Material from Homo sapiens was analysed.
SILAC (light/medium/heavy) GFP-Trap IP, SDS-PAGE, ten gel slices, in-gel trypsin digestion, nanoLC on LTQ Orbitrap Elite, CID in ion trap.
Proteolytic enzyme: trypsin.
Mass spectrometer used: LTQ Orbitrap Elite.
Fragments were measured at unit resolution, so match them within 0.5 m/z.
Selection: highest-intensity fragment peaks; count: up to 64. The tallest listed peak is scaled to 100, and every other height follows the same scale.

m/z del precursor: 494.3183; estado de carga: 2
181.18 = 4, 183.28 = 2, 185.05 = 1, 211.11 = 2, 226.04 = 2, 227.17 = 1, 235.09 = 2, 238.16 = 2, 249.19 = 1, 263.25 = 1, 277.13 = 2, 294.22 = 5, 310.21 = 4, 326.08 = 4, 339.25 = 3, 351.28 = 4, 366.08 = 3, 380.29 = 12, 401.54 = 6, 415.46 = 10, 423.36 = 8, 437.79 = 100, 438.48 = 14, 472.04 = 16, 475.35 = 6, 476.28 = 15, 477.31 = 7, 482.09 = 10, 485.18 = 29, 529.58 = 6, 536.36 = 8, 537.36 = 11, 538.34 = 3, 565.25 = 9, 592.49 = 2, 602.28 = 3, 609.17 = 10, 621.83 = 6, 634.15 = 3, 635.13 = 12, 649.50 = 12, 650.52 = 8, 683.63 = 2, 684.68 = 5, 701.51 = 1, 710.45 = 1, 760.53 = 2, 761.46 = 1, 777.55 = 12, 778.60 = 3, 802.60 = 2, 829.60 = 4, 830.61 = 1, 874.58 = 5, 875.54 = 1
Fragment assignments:
- y1, 181.18
- y2, 310.21
- y3, 423.36
- y4, 536.36
- y5, 649.50
- y6, 777.55
- y7, 874.58
- y7++, 437.79
- b2, 211.11
- b3, 339.25
- y6-H2O++, 380.29
- a2, 183.28
- precursor-H2O++, 485.18
- y6 13C, 778.60
- y7 13C, 875.54
Peptide call: IPQLLLER(+6.02) (99%)
Modifications: a heavy SILAC label on R8
Molecular formula: C39[13C]6H80N12O12
Theoretical neutral mass: 986.6220 Da
Precursor mass error: +0.1 ppm
Bond coverage: 7 of 7
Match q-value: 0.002
Protein match: ATP-dependent RNA helicase DHX30 (DHX30, Q7L2E3)
Residues: 467-474
Protein's organism: Homo sapiens
Order not shown by the fragments: none